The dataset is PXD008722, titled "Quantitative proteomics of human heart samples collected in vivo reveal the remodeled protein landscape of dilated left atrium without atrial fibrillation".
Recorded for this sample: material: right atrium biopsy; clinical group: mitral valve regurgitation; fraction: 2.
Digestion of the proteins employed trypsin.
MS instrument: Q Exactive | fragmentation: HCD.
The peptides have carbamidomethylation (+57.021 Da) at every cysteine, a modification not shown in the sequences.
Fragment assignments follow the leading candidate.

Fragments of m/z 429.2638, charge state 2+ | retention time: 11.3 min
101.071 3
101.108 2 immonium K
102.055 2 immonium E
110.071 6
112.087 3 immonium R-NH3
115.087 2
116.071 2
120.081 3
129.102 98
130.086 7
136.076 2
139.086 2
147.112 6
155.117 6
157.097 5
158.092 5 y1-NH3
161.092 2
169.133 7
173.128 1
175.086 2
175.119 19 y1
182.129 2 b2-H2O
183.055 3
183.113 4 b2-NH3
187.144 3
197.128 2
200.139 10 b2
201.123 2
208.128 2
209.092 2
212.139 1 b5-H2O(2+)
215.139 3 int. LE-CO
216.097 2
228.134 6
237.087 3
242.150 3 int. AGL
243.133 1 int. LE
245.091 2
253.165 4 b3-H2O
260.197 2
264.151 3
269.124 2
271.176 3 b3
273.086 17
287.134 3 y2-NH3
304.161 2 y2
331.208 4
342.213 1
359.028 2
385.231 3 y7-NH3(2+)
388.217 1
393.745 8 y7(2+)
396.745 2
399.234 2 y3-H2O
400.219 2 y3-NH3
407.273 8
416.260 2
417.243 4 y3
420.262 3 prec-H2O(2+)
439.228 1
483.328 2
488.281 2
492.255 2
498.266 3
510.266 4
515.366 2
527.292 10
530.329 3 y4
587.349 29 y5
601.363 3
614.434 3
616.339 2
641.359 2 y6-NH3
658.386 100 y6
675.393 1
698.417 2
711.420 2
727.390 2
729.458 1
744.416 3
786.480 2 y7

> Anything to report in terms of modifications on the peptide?
Negative.

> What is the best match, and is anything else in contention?
* AKAGLLER (confidence 99%)

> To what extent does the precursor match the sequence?
Theory gives m/z 429.2638; the error is then 0.0 ppm.

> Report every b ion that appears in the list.
b2 and b3.

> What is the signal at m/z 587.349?
At m/z 587.349: y5, corresponding to the last 5 residues (GLLER), charge 1+.